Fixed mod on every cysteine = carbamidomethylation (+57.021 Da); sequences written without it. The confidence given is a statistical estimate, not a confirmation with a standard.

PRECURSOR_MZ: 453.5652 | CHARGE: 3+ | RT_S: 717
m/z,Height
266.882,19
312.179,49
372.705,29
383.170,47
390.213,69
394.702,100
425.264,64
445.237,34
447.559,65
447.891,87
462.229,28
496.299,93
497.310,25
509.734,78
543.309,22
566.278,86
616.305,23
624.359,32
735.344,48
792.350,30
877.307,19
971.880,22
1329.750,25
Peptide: KAFDTGDGAALHR
Confidence: secure, 99%
Chemical formula: C58H91N19O19
Cleavages seen: 6 of 12
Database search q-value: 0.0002
Measured neutral mass: 1357.674 Da
Order not fixed by the main ion series: K1-D4, T5-D7, H12-R13
Annotation:
mz,ion
312.179,y2
425.264,y3
496.299,y4
624.359,y6
462.229,b4
735.344,b7
792.350,b8
447.559,p-H2O+++
447.891,p-NH3+++

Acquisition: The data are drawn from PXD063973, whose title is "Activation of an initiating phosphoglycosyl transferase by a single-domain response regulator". Derived from Myxococcus xanthus DK 1622. Digestion protease: trypsin. Recorded with HCD fragmentation (instrument: Orbitrap Exploris 480).